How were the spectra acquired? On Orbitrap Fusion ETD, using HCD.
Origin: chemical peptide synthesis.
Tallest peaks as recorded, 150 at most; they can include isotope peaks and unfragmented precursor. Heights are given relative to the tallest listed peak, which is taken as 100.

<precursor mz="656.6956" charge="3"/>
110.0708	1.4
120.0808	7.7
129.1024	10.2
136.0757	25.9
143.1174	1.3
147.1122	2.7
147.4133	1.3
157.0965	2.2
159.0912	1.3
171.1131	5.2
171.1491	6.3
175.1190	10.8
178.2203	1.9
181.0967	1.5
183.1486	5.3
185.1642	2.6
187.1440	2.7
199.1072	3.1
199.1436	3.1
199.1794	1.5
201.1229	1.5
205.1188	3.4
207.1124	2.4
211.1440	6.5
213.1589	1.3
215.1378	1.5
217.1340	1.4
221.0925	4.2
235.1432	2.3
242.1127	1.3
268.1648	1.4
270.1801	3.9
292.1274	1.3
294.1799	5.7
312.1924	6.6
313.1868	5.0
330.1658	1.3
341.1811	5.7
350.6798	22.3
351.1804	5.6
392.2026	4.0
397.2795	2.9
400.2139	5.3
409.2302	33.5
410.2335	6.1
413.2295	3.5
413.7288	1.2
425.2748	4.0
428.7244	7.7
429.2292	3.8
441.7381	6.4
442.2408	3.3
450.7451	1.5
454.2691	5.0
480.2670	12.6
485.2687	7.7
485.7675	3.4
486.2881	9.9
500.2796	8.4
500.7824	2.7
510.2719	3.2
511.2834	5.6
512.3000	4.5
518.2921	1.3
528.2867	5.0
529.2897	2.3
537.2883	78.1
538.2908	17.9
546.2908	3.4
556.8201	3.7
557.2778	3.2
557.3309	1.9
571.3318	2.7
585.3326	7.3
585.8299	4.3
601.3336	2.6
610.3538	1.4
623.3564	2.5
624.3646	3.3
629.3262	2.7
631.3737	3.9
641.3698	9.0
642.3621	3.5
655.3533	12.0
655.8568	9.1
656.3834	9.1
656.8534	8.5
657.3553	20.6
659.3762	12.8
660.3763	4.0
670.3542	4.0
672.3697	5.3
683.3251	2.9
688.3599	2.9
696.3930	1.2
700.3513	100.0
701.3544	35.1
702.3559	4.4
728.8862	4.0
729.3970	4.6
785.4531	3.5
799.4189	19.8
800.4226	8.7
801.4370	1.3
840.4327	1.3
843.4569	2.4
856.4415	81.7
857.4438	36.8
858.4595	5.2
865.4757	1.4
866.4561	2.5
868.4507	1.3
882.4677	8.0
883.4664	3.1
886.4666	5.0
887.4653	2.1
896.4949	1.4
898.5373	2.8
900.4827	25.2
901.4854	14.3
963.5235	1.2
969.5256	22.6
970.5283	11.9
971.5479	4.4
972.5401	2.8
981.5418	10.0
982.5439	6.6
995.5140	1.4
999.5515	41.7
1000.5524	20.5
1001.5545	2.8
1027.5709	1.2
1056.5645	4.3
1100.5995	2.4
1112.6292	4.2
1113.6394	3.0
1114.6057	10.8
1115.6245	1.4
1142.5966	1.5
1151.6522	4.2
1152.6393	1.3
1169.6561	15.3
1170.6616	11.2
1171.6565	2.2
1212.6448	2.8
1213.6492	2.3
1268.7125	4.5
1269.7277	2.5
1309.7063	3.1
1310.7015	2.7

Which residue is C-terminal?
Arginine, symbol R.

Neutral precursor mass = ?
Applying (m/z − 1.00728) × 3 yields 1967.065 Da.

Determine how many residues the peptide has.
19 residues long.

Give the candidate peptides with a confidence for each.
LPTLSFPSGVIGVYGAPHR, probability 0.95 / PLTLSFPSGVIGVYGAPHR, probability 0.05

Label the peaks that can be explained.
ion	m/z
Imm-H	110.0708
Imm-F	120.0808
int(GV-CO)	129.1024
Imm-Y	136.0757
int(IG-CO)	143.1174
int(GV)	157.0965
int(IG)	171.1131
y1+	175.1190
int(PT-H2O)	181.0967
a2+	183.1486
int(VI-CO)	185.1642
int(TL-CO)	187.1440
int(PT)	199.1072
int(LS)	201.1229
y3++	205.1188
b2+	211.1440
int(VI)	213.1589
int(TL)	215.1378
int(YG)	221.0925
int(PSG)	242.1127
int(GVI)	270.1801
int(YGA)	292.1274
b3-H2O+	294.1799
b3+	312.1924
int(PSGV)	341.1811
y6++	350.6798
y6++ 13C	351.1804
y3-NH3+	392.2026
a4+	397.2795
y7++	400.2139
y3+	409.2302
y3+ 13C	410.2335
b4+	425.2748
y8++	428.7244
y8++ 13C	429.2292
int(PSGVI)	454.2691
y4+	480.2670
y9++	485.2687
y9++ 13C	485.7675
int(PSGVIG)	511.2834
y5+	537.2883
y5+ 13C	538.2908
int(PTLSF)	546.2908
a6+	631.3737
b6-H2O+	641.3698
b6-H2O+ 13C	642.3621
b6+	659.3762
b6+ 13C	660.3763
y6-NH3+	683.3251
y6+	700.3513
y6+ 13C	701.3544
y6+ 13C2	702.3559
y14++	728.8862
y14++ 13C	729.3970
y7+	799.4189
y7+ 13C	800.4226
y7+ 13C2	801.4370
b8+	843.4569
y8+	856.4415
y8+ 13C	857.4438
y8+ 13C2	858.4595
b9-H2O+	882.4677
b9-H2O+ 13C	883.4664
b9+	900.4827
b9+ 13C	901.4854
y9+	969.5256
y9+ 13C	970.5283
a10+	971.5479
a10+ 13C	972.5401
b10-H2O+	981.5418
b10-H2O+ 13C	982.5439
b10+	999.5515
b10+ 13C	1000.5524
b10+ 13C2	1001.5545
b11+	1112.6292
b11+ 13C	1113.6394
b12-H2O+	1151.6522
b12-H2O+ 13C	1152.6393
b12+	1169.6561
b12+ 13C	1170.6616
b12+ 13C2	1171.6565
y12+	1212.6448
y12+ 13C	1213.6492
b13+	1268.7125
b13+ 13C	1269.7277
y13+	1309.7063
y13+ 13C	1310.7015